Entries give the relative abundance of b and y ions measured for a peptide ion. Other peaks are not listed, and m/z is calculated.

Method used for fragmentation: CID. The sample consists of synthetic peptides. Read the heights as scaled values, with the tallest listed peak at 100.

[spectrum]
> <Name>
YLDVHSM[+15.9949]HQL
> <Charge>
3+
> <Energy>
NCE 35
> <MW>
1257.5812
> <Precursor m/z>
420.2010
m/z | INTENSITY | ion
260.160 | 3 | y(2)+
277.155 | 13 | b(2)+
314.658 | 2 | b(5)++
316.147 | 1 | y(5)++
384.677 | 5 | y(6)++
392.182 | 8 | b(3)+
397.219 | 1 | y(3)+
434.211 | 21 | y(7)++
491.724 | 100 | y(8)++
500.221 | 6 | b(8)++
548.266 | 42 | y(9)++
564.251 | 8 | b(9)++
631.287 | 3 | y(5)+

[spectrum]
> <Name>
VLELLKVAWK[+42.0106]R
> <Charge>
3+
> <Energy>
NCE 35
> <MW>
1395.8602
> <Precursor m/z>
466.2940
m/z | INTENSITY | ion
213.160 | 9 | b(2)+
301.674 | 1 | y(4)++
342.202 | 2 | b(3)+
351.208 | 1 | y(5)++
415.256 | 2 | y(6)++
433.789 | 3 | b(8)++
455.286 | 1 | b(4)+
528.340 | 12 | y(8)++
531.304 | 3 | y(3)+
568.370 | 1 | b(5)+
592.861 | 100 | y(9)++
602.341 | 2 | y(4)+
649.403 | 7 | y(10)++
701.409 | 1 | y(5)+

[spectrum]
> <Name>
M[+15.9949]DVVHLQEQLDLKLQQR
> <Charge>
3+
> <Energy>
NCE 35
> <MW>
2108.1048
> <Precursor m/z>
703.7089
m/z | INTENSITY | ion
263.070 | 14 | b(2)+
272.664 | 1 | y(4)++
299.636 | 3 | b(5)++
303.178 | 3 | y(2)+
336.711 | 4 | y(5)++
356.178 | 3 | b(6)++
362.138 | 33 | b(3)+
393.253 | 40 | y(6)++
420.208 | 1 | b(7)++
431.236 | 17 | y(3)+
450.767 | 7 | y(7)++
461.206 | 8 | b(4)+
484.729 | 4 | b(8)++
507.309 | 4 | y(8)++
544.320 | 46 | y(4)+
548.758 | 11 | b(9)++
571.338 | 17 | y(9)++
598.265 | 21 | b(5)+
605.300 | 10 | b(10)++
662.814 | 26 | b(11)++
672.415 | 46 | y(5)+
711.349 | 8 | b(6)+
719.356 | 7 | b(12)++
756.431 | 35 | y(12)++
783.403 | 7 | b(13)++
785.499 | 14 | y(6)+
824.960 | 100 | y(13)++
839.408 | 18 | b(7)+
874.494 | 82 | y(14)++
900.526 | 17 | y(7)+
903.975 | 11 | b(15)++
924.029 | 18 | y(15)++
968.004 | 7 | b(16)++
968.451 | 21 | b(8)+
981.542 | 8 | y(16)++
1013.610 | 19 | y(8)+
1096.509 | 6 | b(9)+
1141.669 | 1 | y(9)+
1209.593 | 3 | b(10)+
1270.711 | 4 | y(10)+
1324.620 | 8 | b(11)+
1398.770 | 3 | y(11)+
1437.704 | 3 | b(12)+

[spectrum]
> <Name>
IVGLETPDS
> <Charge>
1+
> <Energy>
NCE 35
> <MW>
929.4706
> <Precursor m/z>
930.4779
m/z | INTENSITY | ion
270.181 | 2 | b(3)+
318.130 | 20 | y(3)+
383.265 | 13 | b(4)+
419.177 | 33 | y(4)+
512.308 | 16 | b(5)+
548.220 | 8 | y(5)+
613.356 | 100 | b(6)+
661.304 | 7 | y(6)+
710.408 | 8 | b(7)+
718.325 | 31 | y(7)+
817.394 | 5 | y(8)+
825.435 | 67 | b(8)+

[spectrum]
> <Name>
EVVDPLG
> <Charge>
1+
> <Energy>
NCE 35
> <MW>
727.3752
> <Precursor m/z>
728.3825
m/z | INTENSITY | ion
229.118 | 3 | b(2)+
286.176 | 100 | y(3)+
328.187 | 3 | b(3)+
401.203 | 50 | y(4)+
443.214 | 33 | b(4)+
500.271 | 26 | y(5)+
540.266 | 11 | b(5)+
599.340 | 8 | y(6)+
653.350 | 95 | b(6)+

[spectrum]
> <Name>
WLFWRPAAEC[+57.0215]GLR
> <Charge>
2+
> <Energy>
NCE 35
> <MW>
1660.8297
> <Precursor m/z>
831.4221
m/z | INTENSITY | ion
288.203 | 2 | y(2)+
300.171 | 8 | b(2)+
345.224 | 3 | y(3)+
388.690 | 1 | y(7)++
437.216 | 2 | y(8)++
443.740 | 1 | b(6)++
447.239 | 8 | b(3)+
479.258 | 1 | b(7)++
505.255 | 31 | y(4)+
515.267 | 2 | y(9)++
608.306 | 7 | y(10)++
633.318 | 4 | b(4)+
634.298 | 5 | y(5)+
659.313 | 4 | b(10)++
681.840 | 13 | y(11)++
687.824 | 4 | b(11)++
705.335 | 7 | y(6)+
738.382 | 6 | y(12)++
744.366 | 5 | b(12)++
776.372 | 6 | y(7)+
789.419 | 36 | b(5)+
873.425 | 100 | y(8)+
886.472 | 1 | b(6)+
957.509 | 6 | b(7)+
1028.547 | 7 | b(8)+
1029.526 | 3 | y(9)+
1157.589 | 36 | b(9)+
1317.620 | 3 | b(10)+
1374.641 | 3 | b(11)+
1487.725 | 15 | b(12)+

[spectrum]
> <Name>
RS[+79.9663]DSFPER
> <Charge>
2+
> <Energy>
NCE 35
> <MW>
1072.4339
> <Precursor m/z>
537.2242
m/z | INTENSITY | ion
175.119 | 37 | y(1)+
263.586 | 4 | b(4)++
304.162 | 4 | y(2)+
318.161 | 1 | y(5)++
324.107 | 20 | b(2)+
337.121 | 3 | b(5)++
375.674 | 1 | y(6)++
385.647 | 12 | b(6)++
401.214 | 76 | y(3)+
439.134 | 43 | b(3)+
450.168 | 7 | b(7)++
459.174 | 12 | y(7)++
526.166 | 26 | b(4)+
548.283 | 20 | y(4)+
635.315 | 100 | y(5)+
673.234 | 15 | b(5)+
750.342 | 27 | y(6)+
770.287 | 2 | b(6)+
899.329 | 27 | b(7)+
917.340 | 6 | y(7)+

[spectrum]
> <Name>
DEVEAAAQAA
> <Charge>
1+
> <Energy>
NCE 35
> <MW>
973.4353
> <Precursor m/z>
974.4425
m/z | INTENSITY | ion
502.262 | 1 | y(6)+
544.225 | 2 | b(5)+
615.262 | 11 | b(6)+
686.299 | 28 | b(7)+
730.373 | 1 | y(8)+
814.358 | 27 | b(8)+
859.416 | 2 | y(9)+
885.395 | 100 | b(9)+